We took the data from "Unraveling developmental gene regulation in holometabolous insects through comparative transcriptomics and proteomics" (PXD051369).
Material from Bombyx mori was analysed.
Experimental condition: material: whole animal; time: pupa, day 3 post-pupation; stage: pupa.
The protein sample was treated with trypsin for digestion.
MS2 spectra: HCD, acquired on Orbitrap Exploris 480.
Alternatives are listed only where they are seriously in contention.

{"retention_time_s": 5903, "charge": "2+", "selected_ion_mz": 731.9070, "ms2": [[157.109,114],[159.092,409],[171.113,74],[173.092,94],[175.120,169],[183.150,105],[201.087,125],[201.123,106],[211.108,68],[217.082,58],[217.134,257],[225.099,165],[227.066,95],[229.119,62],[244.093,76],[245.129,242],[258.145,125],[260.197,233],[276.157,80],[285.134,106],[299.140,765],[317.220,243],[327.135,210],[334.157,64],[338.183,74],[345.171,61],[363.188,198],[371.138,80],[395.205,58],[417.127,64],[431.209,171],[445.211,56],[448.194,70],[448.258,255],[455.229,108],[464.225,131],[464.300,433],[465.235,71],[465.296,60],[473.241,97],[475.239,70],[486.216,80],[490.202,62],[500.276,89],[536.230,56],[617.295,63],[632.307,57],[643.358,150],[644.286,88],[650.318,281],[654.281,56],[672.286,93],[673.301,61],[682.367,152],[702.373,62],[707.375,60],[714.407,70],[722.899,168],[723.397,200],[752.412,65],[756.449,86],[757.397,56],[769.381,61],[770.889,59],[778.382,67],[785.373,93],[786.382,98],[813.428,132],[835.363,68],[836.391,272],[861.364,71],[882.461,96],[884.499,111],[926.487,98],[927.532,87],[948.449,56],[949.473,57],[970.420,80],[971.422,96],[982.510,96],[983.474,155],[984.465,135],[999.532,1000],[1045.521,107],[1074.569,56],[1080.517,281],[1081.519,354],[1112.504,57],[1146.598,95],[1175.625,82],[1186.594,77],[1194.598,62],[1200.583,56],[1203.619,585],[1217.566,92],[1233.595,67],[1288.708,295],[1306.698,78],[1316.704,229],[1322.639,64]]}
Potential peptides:
1. RPFLEIGADFGLK, very strong
Molecular formula: C69H107N17O18 | Calculated mass: 1461.7980 Da | Precursor error: +1.0 ppm | Cleavages seen: 8 of 12 | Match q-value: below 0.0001
Peak labels: 999.532 -> b9+, 1203.619 -> b11+, 1288.708 -> y12-H2O+, 317.220 -> y3+, 260.197 -> y2+, 1316.704 -> b12+, 723.397 -> parent-NH3++, 722.899 -> parent-H2O++, 643.358 -> b5+, 884.499 -> b8+, 982.510 -> b9-NH3+, 1146.598 -> b10+, 756.449 -> b6+, 1175.625 -> a11+, 1306.698 -> y12+, 1186.594 -> b11-NH3+, 244.093 -> internal-GAD, 707.375 -> y7+